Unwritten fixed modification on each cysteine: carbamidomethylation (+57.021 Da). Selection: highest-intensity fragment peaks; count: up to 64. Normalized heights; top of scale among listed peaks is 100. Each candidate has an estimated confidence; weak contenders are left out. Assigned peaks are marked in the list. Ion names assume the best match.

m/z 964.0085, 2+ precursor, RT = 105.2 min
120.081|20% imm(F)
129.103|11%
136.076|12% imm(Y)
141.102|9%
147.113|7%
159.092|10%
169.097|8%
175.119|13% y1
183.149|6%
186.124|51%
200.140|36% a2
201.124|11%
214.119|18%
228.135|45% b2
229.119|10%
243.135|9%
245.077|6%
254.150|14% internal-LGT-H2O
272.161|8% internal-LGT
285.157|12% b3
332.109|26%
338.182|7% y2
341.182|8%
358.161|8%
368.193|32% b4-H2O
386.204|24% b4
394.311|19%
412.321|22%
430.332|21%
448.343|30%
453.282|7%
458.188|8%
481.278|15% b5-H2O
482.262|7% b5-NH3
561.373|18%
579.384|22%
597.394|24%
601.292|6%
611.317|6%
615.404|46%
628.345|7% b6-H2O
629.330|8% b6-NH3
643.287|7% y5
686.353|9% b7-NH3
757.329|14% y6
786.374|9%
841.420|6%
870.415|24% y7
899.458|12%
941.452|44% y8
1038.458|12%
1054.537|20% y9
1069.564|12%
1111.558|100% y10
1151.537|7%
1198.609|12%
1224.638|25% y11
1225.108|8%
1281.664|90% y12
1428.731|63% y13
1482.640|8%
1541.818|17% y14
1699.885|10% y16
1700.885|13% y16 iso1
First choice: NLGTLFGLGLALNSSMYR
Confidence: high, 99%
Modified residues: none
Molecular formula: C86H139N23O25S
Bonds covered: 14 of 17
From protein: Glucose-6-phosphatase catalytic subunit 1 (G6PC1, P35575)
Measured neutral mass: 1926.002 Da
Another precursor seems to contribute: TDDIPELHMDLSDIVEGILNAHDTTK (3+, m/z 964.80): y1 = 147.113; b3 = 332.109; y5 = 601.292; y7 = 786.374; y8 = 899.458; y10 = 1069.564; y11 = 1198.609; b13 = 1482.640

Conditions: Organism(s): Homo sapiens. Recorded for this sample: material: kidney tissue; method: LC-MS/MS, Q Exactive HF. Digestion protease: trypsin. These are HCD spectra.